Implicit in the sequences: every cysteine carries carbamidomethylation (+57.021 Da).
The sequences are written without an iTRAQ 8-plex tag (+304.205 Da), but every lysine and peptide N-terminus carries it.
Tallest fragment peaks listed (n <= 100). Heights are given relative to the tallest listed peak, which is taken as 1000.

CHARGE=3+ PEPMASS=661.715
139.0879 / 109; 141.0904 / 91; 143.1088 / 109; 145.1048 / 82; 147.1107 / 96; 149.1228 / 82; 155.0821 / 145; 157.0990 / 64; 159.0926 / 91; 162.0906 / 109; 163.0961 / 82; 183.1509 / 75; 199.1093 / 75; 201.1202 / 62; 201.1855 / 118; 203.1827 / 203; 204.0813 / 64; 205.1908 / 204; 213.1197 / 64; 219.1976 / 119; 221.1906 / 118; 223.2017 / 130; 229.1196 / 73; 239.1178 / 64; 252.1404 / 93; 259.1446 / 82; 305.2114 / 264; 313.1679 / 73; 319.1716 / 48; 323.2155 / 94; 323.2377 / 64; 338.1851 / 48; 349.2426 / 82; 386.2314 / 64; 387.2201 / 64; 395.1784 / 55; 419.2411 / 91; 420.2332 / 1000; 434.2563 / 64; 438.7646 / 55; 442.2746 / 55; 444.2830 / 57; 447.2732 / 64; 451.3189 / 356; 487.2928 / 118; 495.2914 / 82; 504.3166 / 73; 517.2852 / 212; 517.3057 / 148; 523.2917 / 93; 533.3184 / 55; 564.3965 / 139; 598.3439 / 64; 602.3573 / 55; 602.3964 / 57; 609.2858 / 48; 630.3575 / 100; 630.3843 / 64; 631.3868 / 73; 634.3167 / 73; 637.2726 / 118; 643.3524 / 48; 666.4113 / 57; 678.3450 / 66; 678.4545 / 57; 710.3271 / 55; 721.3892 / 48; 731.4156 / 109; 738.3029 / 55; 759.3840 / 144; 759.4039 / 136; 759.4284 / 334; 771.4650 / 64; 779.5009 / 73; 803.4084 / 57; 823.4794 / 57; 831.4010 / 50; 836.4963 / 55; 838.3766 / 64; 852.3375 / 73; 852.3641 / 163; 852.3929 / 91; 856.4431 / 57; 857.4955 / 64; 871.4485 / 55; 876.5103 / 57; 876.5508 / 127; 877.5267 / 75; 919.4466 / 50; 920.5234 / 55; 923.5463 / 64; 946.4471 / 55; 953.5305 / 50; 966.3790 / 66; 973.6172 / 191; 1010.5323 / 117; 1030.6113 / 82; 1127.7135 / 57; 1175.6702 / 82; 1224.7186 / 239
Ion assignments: 451.3189 y1 | 564.3965 y2 | 678.4545 y3 | 779.5009 y4 | 876.5508 y5 | 973.6172 y6 | 1030.6113 y7 | 1224.7186 y9 | 420.2332 b1 | 517.2852 b2 | 630.3843 b3 | 759.4284 b4 | 953.5305 b6 | 1010.5323 b7 | 523.2917 int PPTNL | 305.2114 cleaved tag
Suggested sequence: DPIEPPGPPTNLK
Certainty: very strong, 99%
Formula: C76[13C]14H147N21[15N]2O26; Explained intensity: 33%; Cleavages seen: 11 of 12; Protein match: Titin (TTN, A0ABI8A553); Location: 20635-20647; Observed mass: 1982.123 Da

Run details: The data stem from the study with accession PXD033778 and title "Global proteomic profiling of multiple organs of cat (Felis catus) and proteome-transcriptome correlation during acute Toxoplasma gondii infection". The sample was obtained from Felis catus. Experimental condition: time: 7 days post-infection. Digestion of the proteins employed trypsin. The experiment used TripleTOF 5600 as its mass spectrometer.